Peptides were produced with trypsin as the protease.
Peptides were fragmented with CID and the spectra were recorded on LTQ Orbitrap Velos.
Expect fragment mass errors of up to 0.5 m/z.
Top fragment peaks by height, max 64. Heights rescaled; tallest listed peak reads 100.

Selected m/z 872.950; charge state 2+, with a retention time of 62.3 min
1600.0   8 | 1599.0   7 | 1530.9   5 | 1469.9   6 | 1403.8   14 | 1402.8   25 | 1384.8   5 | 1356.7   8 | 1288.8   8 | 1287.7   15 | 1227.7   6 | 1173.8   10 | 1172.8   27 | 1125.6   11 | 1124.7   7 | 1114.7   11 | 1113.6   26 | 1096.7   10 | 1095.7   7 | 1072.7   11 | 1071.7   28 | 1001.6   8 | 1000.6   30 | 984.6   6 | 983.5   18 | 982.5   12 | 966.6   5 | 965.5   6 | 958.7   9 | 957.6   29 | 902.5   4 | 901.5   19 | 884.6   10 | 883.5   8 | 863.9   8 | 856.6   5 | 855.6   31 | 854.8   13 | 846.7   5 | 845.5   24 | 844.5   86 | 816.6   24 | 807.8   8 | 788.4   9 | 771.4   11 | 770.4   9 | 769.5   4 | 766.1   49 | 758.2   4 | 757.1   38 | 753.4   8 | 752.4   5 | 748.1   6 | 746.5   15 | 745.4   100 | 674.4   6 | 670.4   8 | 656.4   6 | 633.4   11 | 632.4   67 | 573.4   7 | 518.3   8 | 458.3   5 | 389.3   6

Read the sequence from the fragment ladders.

A precursor at m/z 872.950 with charge 2+ means a neutral mass of 1743.885 Da.

y series, reading in from the C-terminus, initial value water plus a proton (19.018):
y? 389.3: +370.3 = residues left unassigned
y? 518.3: +129.0 = E
y? 632.4: +114.1 = N
y? 745.4: +113.0 = L/I
y? 844.5: +99.1 = V
y? 957.6: +113.1 = L/I
y? 1071.7: +114.1 = N
y? 1172.8: +101.1 = T
y? 1287.7: +114.9 = D
y? 1402.8: +115.1 = D
y? 1530.9: +128.1 = K/Q
Delta (MH+ - last y): 214.0 = a gap consistent with D + V, or L/I + T

b-ion ladder, read starting at the N-terminus, from a single proton (1.007):
b? 458.3: +457.3 = residues left unassigned
b? 573.4: +115.1 = D
b? 674.4: +101.0 = T
b? 788.4: +114.0 = N
b? 901.5: +113.1 = L/I
b? 1000.6: +99.1 = V
b? 1113.6: +113.0 = L/I
b? 1227.7: +114.1 = N
b? 1356.7: +129.0 = E
b? 1469.9: +113.2 = L/I
b? 1599.0: +129.1 = E
Going from the last b ion to the whole peptide (MH+ minus water): 127.9 = K/Q

Reading, N- to C-terminus: (214.0 Da)(K/Q)DDTNLVLNELE(K/Q) (unresolved stretches are given as masses). Read L as L or I.

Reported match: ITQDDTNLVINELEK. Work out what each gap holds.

214.0: IT, 214.132 by calculation
Total: 1743.889 Da calculated, 1743.885 Da from the precursor.

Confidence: near certain
Ion assignments:
- y(3), 389.3
- y(4), 518.3
- y(5), 632.4
- y(6), 745.4
- y(7), 844.5
- y(8), 957.6
- y(9), 1071.7
- y(10), 1172.8
- y(11), 1287.7
- y(12), 1402.8
- y(13), 1530.9
- y(13) 2+, 766.1
- y(14) 2+, 816.6
- b(4), 458.3
- b(5), 573.4
- b(6), 674.4
- b(7), 788.4
- b(8), 901.5
- b(9), 1000.6
- b(10), 1113.6
- b(11), 1227.7
- b(12), 1356.7
- b(13), 1469.9
- b(14), 1599.0
- y(12)-H2O, 1384.8
- y(13)-H2O 2+, 757.1
- b(6)-H2O, 656.4
- b(7)-H2O, 770.4
- b(7)-NH3, 771.4
- b(8)-H2O, 883.5
- b(9)-H2O, 982.5
- b(9)-NH3, 983.5
- b(10)-H2O, 1095.7
- b(10)-NH3, 1096.7
- p-H2O 2+, 863.9
- y(5) M+1, 633.4
- y(6) M+1, 746.5
- y(7) M+1, 845.5
- b(8) M+1, 902.5
- y(8) M+1, 958.7
- b(9)-NH3 M+1, 984.6
- b(9) M+1, 1001.6
- y(9) M+1, 1072.7
- b(10) M+1, 1114.7
- y(10) M+1, 1173.8
- y(11) M+1, 1288.8
- y(12) M+1, 1403.8
- b(14) M+1, 1600.0